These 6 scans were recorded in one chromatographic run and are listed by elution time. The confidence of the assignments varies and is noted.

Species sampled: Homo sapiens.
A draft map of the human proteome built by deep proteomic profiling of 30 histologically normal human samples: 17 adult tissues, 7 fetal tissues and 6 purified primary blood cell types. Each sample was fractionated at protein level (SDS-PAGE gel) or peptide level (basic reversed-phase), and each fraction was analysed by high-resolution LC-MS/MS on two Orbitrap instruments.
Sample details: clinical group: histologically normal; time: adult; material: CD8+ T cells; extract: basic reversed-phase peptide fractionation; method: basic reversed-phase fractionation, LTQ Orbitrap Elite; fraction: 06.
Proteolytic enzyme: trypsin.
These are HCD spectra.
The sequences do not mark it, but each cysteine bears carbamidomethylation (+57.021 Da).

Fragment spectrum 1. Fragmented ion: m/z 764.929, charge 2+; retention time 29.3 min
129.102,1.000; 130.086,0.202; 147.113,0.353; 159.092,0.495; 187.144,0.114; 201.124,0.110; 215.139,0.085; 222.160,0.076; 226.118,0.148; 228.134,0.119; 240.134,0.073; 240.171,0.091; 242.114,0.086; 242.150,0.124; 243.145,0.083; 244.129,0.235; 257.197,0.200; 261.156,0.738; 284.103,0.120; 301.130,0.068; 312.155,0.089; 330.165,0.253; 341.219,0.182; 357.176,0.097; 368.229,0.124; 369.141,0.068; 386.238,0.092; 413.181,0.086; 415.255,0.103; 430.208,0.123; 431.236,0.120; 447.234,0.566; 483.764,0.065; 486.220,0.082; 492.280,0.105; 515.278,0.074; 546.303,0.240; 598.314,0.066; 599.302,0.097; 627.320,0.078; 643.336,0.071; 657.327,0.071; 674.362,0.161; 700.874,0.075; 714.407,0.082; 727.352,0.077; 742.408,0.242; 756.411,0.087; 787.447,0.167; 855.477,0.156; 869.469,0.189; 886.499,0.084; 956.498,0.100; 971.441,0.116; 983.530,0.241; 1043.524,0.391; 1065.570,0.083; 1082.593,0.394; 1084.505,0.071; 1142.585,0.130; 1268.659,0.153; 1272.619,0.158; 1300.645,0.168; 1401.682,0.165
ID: KKEEQVIQVWNK
Probability: 99%
Next best: none found
Elemental formula: C69H113N19O20 | From protein: Protein PRRC2C (PRRC2C, Q9Y520) | Measured neutral mass: 1527.843 Da
Annotation: 147.113 (y1+), 261.156 (y2+), 447.234 (y3+), 546.303 (y4+), 674.362 (y5+), 787.447 (y6+), 700.874 (y11++), 257.197 (b2+), 386.238 (b3+), 515.278 (b4+), 643.336 (b5+), 742.408 (b6+), 492.280 (b8++), 129.102 (y1-H2O+), 130.086 (y1-NH3+), 243.145 (y2-H2O+), 244.129 (y2-NH3+), 430.208 (y3-NH3+), 657.327 (y5-NH3+), 240.171 (b2-NH3+), 368.229 (b3-H2O+), 483.764 (b8-NH3++), 756.411 (p-NH3++), 228.134 (internal QV), 242.150 (internal IQ), 301.130 (internal WN), 341.219 (internal QVI), 357.176 (internal EQV), 486.220 (internal EEQV), 159.092 (imm W)

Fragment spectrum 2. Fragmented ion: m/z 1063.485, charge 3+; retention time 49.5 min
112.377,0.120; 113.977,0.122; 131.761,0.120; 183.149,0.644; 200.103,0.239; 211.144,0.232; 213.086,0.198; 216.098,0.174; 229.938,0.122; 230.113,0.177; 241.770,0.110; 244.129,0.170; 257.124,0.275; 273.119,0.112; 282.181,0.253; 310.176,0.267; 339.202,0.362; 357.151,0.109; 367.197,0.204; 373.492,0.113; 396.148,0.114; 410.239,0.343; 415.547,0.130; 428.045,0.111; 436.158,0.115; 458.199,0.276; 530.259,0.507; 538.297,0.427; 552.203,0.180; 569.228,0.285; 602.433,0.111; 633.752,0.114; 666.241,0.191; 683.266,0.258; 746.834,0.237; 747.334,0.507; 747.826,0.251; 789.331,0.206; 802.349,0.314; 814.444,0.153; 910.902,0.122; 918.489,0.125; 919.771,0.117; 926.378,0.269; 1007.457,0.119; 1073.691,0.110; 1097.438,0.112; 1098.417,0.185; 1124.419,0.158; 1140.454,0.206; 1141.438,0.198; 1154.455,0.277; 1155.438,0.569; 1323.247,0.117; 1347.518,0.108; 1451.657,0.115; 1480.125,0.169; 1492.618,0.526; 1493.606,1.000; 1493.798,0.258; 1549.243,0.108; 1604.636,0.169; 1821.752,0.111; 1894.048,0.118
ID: QTNNQNWGSQPIAQQPLQGGDHSGN(deam)YGYK
Probability: 85%
Next best: none found
Elemental formula: C136H198N42O48 | From protein: Heterogeneous nuclear ribonucleoprotein Q (SYNCRIP, O60506) | Measured neutral mass: 3187.433 Da
Annotation: 310.176 (y2+), 367.197 (y3+), 530.259 (y4+), 747.334 (y14++), 910.902 (y17++), 230.113 (b2+), 458.199 (b4+), 633.752 (y12-NH3++), 1007.457 (y19-NH3++), 213.086 (b2-NH3+), 569.228 (b5-NH3+), 683.266 (b6-NH3+), 926.378 (b8-NH3+), 273.119 (internal GSQ), 282.181 (internal PIA), 339.202 (internal QPI), 357.151 (internal NNQ), 410.239 (internal QPIA), 538.297 (internal PIAQQ)

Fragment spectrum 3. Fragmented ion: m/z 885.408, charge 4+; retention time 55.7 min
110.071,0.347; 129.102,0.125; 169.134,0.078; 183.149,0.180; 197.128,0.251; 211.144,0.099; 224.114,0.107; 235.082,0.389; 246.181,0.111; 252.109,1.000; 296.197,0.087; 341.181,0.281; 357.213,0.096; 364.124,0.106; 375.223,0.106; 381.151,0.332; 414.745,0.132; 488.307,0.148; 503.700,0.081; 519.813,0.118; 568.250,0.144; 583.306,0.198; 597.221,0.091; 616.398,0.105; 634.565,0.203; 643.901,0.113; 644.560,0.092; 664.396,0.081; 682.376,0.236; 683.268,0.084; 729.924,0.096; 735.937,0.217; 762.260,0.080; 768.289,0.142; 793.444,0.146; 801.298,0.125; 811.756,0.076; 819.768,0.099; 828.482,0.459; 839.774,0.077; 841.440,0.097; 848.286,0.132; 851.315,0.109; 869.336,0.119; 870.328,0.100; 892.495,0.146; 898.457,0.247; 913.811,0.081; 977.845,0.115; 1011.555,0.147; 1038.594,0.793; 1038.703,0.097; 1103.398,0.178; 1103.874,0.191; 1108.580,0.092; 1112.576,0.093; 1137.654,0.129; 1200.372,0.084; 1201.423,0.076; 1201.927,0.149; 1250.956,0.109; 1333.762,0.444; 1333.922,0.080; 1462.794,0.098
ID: NHETDGGSAHGDDDDDGPHFEPVVPLPDKIEVK
Probability: 99%
Next best: none found
Elemental formula: C151H224N42O57 | From protein: E3 SUMO-protein ligase RanBP2 (RANBP2, P49792) | Measured neutral mass: 3537.603 Da
Annotation: 246.181 (y2+), 375.223 (y3+), 488.307 (y4+), 616.398 (y5+), 828.482 (y7+), 414.745 (y7++), 519.813 (y9++), 252.109 (b2+), 381.151 (b3+), 597.221 (b5+), 869.336 (b9+), 503.700 (b10++), 762.260 (b15++), 819.768 (b16++), 848.286 (b17++), 643.901 (b19+++), 1103.398 (b21++), 735.937 (b21+++), 768.289 (b22+++), 801.298 (b23+++), 129.102 (y1-H2O+), 357.213 (y3-H2O+), 235.082 (b2-NH3+), 364.124 (b3-NH3+), 851.315 (b9-H2O+), 839.774 (b17-NH3++), 224.114 (a2+), 169.134 (internal PV-CO), 183.149 (internal PL-CO), 197.128 (internal PV), 211.144 (internal PL), 296.197 (internal PVV), 341.181 (internal PDK), 583.306 (internal PDKIE), 682.376 (internal PDKIEV), 110.071 (imm H)

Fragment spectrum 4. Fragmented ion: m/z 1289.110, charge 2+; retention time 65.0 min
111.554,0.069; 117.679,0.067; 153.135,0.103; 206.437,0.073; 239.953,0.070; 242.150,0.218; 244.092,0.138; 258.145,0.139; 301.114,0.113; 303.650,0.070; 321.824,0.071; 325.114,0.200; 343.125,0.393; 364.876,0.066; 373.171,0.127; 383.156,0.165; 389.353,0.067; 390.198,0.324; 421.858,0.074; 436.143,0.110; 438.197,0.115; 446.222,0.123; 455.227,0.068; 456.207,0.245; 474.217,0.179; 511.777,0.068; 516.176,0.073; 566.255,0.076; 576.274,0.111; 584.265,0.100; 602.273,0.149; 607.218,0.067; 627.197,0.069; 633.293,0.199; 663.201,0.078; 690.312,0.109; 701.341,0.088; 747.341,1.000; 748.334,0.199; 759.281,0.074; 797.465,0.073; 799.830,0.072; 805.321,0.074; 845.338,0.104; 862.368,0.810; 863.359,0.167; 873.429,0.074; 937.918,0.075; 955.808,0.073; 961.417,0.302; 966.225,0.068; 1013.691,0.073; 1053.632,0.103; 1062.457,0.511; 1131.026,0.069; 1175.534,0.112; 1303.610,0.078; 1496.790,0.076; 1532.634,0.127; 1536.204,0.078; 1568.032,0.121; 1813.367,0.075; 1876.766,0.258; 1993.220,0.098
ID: GDSTLQVSSGLNENLTVN(deam)GGGWNEK
Probability: 90%
Next best: none found
Elemental formula: C107H169N31O43 | From protein: Protein LYRIC (MTDH, Q86UE4) | Measured neutral mass: 2576.205 Da
Annotation: 390.198 (y3+), 576.274 (y4+), 633.293 (y5+), 690.312 (y6+), 747.341 (y7+), 862.368 (y8+), 961.417 (y9+), 474.217 (b5+), 602.273 (b6+), 701.341 (b7+), 258.145 (y2-H2O+), 373.171 (y3-NH3+), 845.338 (y8-NH3+), 343.125 (b4-H2O+), 456.207 (b5-H2O+), 584.265 (b6-H2O+), 446.222 (a5+), 242.150 (internal LQ), 244.092 (internal NE)

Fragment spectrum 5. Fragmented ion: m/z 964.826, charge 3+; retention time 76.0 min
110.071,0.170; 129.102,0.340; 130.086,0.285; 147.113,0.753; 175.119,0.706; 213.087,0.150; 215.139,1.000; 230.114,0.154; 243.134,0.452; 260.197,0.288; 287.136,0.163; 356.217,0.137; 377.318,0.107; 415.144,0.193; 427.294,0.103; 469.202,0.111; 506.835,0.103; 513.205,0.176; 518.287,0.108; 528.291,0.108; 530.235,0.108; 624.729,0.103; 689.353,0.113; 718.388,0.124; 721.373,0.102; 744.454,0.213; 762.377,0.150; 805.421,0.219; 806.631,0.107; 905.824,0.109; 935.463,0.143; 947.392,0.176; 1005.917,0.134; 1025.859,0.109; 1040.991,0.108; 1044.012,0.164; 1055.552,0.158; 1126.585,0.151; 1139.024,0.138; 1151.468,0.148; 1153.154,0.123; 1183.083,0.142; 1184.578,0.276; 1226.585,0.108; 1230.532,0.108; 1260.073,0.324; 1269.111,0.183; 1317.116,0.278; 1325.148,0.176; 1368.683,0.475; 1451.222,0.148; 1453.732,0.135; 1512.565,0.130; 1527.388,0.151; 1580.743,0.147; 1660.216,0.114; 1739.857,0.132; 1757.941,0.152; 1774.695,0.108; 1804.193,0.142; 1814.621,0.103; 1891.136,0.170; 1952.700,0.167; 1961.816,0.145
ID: EILAETIREELAPDQQHLSTEDLIK as its M+1 isotope
Probability: 70%
Next best: EILAETIREELAPDQQ(deam)HLSTEDLIK [10%]; EILAETIREELAPDQ(deam)QHLSTEDLIK [10%]
From protein: Centrosomal protein of 76 kDa (CEP76, Q8TAP6) | Measured neutral mass: 2891.456 Da (M+1 peak)
Annotation under the best match: 147.113 (y1+), 260.197 (y2+), 718.388 (y6+), 805.421 (y7+), 762.377 (y13++), 243.134 (b2+), 356.217 (b3+), 1055.552 (b9+), 528.291 (b9++), 129.102 (y1-H2O+), 130.086 (y1-NH3+), 215.139 (a2+), 469.202 (internal PDQQ), 110.071 (imm H)

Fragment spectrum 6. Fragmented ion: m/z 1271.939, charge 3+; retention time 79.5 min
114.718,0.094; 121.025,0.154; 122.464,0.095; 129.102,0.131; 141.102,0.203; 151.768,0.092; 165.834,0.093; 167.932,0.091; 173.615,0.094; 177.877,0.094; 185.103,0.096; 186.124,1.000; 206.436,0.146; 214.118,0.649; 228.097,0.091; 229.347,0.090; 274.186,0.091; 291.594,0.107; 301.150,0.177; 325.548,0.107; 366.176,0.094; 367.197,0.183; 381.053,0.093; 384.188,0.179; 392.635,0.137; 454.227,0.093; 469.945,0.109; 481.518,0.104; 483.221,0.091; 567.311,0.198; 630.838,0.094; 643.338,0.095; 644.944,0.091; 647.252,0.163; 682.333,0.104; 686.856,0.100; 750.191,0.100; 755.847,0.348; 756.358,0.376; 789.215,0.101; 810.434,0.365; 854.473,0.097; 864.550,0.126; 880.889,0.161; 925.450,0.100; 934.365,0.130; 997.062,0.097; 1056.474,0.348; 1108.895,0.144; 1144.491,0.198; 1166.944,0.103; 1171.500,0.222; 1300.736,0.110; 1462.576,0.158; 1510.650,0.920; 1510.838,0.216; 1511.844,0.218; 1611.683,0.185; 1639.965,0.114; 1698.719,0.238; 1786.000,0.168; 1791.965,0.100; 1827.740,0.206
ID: NVSTGSAENEEKSEVQAIIESTPELDMDKDLSGYK
Probability: 90%
Next best: none found
Elemental formula: C159H257N41O65S | From protein: C-Jun-amino-terminal kinase-interacting protein 4 (SPAG9, O60271) | Measured neutral mass: 3812.795 Da
Annotation: 367.197 (y3+), 454.227 (y4+), 567.311 (y5+), 682.333 (y6+), 810.434 (y7+), 925.450 (y8+), 755.847 (y13++), 214.118 (b2+), 301.150 (b3+), 880.889 (b17++), 129.102 (y1-H2O+), 384.188 (b4-H2O+), 186.124 (a2+)